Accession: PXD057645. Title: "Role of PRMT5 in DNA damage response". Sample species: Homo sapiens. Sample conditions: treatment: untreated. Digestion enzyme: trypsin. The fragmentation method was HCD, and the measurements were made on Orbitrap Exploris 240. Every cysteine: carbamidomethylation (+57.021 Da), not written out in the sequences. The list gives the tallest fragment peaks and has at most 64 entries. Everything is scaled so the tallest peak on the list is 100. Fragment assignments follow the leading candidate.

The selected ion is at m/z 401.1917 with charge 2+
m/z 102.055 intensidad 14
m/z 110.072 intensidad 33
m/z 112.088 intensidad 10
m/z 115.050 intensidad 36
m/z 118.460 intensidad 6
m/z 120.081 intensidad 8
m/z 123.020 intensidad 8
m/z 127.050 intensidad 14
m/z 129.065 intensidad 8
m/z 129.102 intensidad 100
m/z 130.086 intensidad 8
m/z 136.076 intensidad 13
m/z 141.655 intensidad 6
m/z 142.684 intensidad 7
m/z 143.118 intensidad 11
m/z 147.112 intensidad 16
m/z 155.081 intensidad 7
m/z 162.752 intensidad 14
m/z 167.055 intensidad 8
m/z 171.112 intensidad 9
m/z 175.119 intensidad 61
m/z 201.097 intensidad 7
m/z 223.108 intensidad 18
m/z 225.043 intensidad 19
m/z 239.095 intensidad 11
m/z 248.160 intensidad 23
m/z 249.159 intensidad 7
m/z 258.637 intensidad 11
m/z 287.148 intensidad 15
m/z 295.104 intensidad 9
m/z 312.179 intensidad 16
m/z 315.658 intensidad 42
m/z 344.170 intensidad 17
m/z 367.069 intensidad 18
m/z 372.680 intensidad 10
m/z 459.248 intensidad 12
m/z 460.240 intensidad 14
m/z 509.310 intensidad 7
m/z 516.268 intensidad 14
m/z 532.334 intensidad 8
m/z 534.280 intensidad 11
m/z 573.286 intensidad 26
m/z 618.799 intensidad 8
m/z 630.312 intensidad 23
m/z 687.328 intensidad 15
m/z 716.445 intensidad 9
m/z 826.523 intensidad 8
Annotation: 175.119 [y1 +R], 312.179 [y2 +H], 459.248 [y3 +F], 516.268 [y4 +G], 258.637 [y4^2], 573.286 [y5 +G], 287.148 [y5^2], 630.312 [y6 +G], 315.658 [y6^2], 687.328 [y7 +G], 344.170 [y7^2], 372.680 [y8^2 +G], 115.050 [b2 +GG], 110.072 [immonium H], 112.088 [immonium R-17], 120.081 [immonium F]
Best match: GGGGGGFHR [0.99]
Modifications: none; Molecular formula: C33H48N14O10; Monoisotopic mass: 800.3678 Da; Share of listed intensity explained: 45%; Bond coverage: 8 of 8; Protein: Splicing factor, proline- and glutamine-rich (SFPQ, P23246); Residues: 10-18; Protein's organism: Homo sapiens; Measured neutral mass: 800.369 Da; Order not fixed by the main ion series: none